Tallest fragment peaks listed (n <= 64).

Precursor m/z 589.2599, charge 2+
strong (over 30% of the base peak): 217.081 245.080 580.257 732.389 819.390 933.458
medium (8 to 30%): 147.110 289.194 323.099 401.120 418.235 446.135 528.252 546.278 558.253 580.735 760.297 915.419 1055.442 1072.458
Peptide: DENSWQEAAK (almost certain, 99%)
Intensity explained: 77%
Backbone bonds with an ion: 7 of 9
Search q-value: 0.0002
Protein match: Thymidine phosphorylase (deoA, Q8XB35)
Residues: 406-415
Taxon: Escherichia coli
Observed mass: 1176.505 Da
Assigned peaks: y1 147.11, y3 289.19, y4 418.24, y5 546.28, y6 732.39, y7 819.39, y8 933.46, b2 245.08, b6 760.30, y8-H2O 915.42, a2 217.08, prec-H2O 2+ 580.26, prec-NH3 2+ 580.74

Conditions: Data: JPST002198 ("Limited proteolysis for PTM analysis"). Peptides were generated by digestion with trypsin. MS used: TripleTOF 5600.